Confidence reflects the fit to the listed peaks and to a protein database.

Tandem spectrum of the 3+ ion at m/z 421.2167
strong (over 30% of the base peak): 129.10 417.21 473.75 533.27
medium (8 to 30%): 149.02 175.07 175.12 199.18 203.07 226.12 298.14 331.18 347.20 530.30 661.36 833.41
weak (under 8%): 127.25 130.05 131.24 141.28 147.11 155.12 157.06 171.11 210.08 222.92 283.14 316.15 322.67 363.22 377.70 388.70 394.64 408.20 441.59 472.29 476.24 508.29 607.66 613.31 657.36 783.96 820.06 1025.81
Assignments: y1 +R (175.12); y3 +TA (347.20); y4 +Q(+0.98) (476.24); y5 +G (533.27); y6 +K (661.36); y6²⁺ (331.18); y7²⁺ +D (388.70); y8 +G (833.41); y8²⁺ (417.21); y9²⁺ +L (473.75); y10²⁺ +L (530.30); b2 +DS (203.07); b3 +L (316.15); y6-NH3²⁺ (322.67); y8-H2O²⁺ (408.20); b3-H2O (298.14); a2 (175.07); internal LG (171.11)
Proposed peptides:
1. DSLLGDKGQ(+0.98)TAR (99%)
Molecular formula: C51H88N16O21; Precursor error: -2.2 ppm; Share of listed intensity explained: 75%; Protein: DNA replication licensing factor MCM7 (MCM7, P33993); Residues the ladder does not order: D1-S2, T10-A11

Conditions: The origin of the sample is Homo sapiens. Cleavage enzyme: trypsin. Precursor fragmentation: HCD.